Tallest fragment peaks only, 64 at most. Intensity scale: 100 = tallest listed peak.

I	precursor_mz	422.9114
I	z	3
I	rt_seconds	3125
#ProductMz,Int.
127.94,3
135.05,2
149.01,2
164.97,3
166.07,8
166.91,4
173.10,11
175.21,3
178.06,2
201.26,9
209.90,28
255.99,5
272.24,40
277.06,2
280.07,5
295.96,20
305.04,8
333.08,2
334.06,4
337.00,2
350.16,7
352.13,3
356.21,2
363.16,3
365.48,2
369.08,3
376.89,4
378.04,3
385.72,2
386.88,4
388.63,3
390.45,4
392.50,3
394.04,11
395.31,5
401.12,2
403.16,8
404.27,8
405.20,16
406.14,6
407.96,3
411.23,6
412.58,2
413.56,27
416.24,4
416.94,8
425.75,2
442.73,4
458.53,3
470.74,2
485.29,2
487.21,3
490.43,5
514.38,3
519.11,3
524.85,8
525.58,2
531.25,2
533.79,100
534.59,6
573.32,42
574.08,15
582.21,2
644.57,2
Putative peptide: SLSEALLHAGLR
How sure: 0.99
Also possible: none in contention
PTMs: none
Formula: C55H95N17O17
Error: +2.5 ppm
Explained intensity: 26%
Cleavages seen: 4 of 11
Organism: Acidithiobacillus caldus
Observed mass: 1265.712 Da
Order not shown by the fragments: S3-H8, A9-L11
Annotation: 175.21 is y1, 416.24 is y4, 533.79 is y10 2+, 394.04 is y11 3+, 201.26 is b2, 173.10 is a2 or y3 2+

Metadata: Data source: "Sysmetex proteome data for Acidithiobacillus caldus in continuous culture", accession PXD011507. The sample was sourced from Acidithiobacillus caldus. Sample details: strain: DSM 8584; genome: GCF_000175575.2; setting: axenic continuous culture, 38 °C; medium: Mackintosh basal salt medium with 5 mM potassium tetrathionate, pH 2.0. Protein digestion was performed with trypsin. Fragmentation by CID; spectra measured on LTQ Orbitrap Elite. Fragment m/z values are accurate only to about 0.5.